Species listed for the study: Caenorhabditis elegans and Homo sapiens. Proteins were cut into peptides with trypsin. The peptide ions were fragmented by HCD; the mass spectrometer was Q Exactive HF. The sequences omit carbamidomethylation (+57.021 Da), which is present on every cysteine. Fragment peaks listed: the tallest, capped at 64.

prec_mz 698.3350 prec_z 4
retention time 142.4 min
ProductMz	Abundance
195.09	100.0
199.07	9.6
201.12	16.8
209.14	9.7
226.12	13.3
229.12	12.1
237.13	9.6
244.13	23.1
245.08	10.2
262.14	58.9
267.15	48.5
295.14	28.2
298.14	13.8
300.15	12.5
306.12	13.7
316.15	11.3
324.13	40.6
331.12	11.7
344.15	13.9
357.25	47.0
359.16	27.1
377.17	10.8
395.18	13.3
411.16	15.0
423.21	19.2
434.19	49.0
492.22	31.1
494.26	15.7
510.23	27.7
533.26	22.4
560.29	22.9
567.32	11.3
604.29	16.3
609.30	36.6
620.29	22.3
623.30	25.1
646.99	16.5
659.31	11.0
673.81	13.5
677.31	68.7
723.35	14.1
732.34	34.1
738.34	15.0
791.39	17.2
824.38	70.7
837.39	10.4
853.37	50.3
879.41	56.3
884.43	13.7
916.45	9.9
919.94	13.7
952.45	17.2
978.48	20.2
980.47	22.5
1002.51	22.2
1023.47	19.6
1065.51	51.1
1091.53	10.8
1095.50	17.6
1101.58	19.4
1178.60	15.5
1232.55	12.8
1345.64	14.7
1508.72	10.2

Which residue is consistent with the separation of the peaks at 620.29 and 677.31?
The match is glycine (G): gap 57.02, residue mass 57.02.

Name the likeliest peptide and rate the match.
GHESVVEDVAWHVLHDGVFGSVGDDK
Confidence in the match: 0.99
Lower-ranked matches: none in contention

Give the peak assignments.
y2 +DK	262.14
y3 +D	377.17
y4 +G	434.19
y5 +V	533.26
y6 +S	620.29
y7 +G	677.31
y8 +F	824.38
y10 +GV	980.47
y11 +D	1095.50
y12 +H	1232.55
y13 +L	1345.64
y15++ +HV	791.39
y16++ +W	884.43
y17++ +A	919.94
b2 +GH	195.09
b3 +E	324.13
b4 +S	411.16
b5 +V	510.23
b6 +V	609.30
b7 +E	738.34
b8 +D	853.37
b9 +V	952.45
b10 +A	1023.47
b12++ +WH	673.81
b13++ +V	723.35
b16+++ +LHD	604.29
b17+++ +G	623.30
y2-H2O	244.13
y3-H2O	359.16
b3-H2O	306.12
b5-H2O	492.22
internal-VE-CO	201.12
internal-HV-CO	209.14
internal-VE	229.12
internal-HV	237.13
internal-ED	245.08
internal-ESV-H2O	298.14
internal-ESV	316.15
internal-VED	344.15
internal-AWH	395.18

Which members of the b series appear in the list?
b2, b3, b4, b5, b6, b7, b8, b9, b10, b12, b13, b16 and b17.

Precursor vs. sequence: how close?
m/z calculated: 698.3334. Resulting error: +2.3 ppm.